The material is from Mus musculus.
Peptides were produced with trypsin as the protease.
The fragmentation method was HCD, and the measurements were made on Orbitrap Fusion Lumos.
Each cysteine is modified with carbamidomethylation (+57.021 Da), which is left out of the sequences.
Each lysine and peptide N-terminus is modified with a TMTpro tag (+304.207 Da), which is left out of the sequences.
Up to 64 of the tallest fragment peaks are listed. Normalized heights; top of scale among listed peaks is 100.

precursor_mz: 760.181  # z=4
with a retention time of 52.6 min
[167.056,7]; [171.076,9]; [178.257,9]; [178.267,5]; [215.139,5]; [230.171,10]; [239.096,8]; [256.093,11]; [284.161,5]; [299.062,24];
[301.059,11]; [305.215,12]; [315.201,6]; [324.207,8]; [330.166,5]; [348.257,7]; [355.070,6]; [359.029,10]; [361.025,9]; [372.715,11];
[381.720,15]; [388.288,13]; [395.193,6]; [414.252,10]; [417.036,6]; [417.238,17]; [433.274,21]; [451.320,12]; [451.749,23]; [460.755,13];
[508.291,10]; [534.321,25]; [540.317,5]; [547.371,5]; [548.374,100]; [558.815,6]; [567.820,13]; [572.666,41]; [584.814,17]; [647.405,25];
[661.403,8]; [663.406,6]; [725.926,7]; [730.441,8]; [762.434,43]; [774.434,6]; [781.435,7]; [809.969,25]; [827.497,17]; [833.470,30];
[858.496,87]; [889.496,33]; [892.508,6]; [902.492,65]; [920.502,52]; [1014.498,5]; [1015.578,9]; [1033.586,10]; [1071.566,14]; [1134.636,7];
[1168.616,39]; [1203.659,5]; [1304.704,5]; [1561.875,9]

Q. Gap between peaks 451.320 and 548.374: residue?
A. Delta = 97.054; match: proline (P) (residue mass 97.053).

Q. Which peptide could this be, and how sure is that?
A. QTLDASLTSTPPAEKPEDPK, 99%

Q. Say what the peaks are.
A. y(1) (451.320), y(2) (548.374), y(3) (663.406), y(5) (889.496), y(6) 2+ (661.403), y(7) 2+ (725.926), y(9) 2+ (809.969), y(9) 3+ (540.317), y(10) 2+ (858.496), y(10) 3+ (572.666), b(1) (433.274), b(2) (534.321), b(3) (647.405), b(4) (762.434), b(5) (833.470), b(6) (920.502), b(7) (1033.586), b(8) (1134.636), y(4)-H2O (774.434), b(6)-H2O (902.492), b(7)-H2O (1015.578), b(9)-H2O (1203.659), b(10)-H2O (1304.704), a(6) (892.508), internal TL (215.139), internal TLD (330.166), internal PPAE (395.193), internal PAEK (730.441), internal PPAEK (827.497), whole tag (305.215)

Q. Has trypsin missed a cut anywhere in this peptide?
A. No.

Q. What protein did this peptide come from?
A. Mitochondrial potassium channel ATP-binding subunit (Abcb8, Q9CXJ4), residues 692 to 711.

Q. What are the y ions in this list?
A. y1, y2, y3, y5, y6, y7, y9 and y10.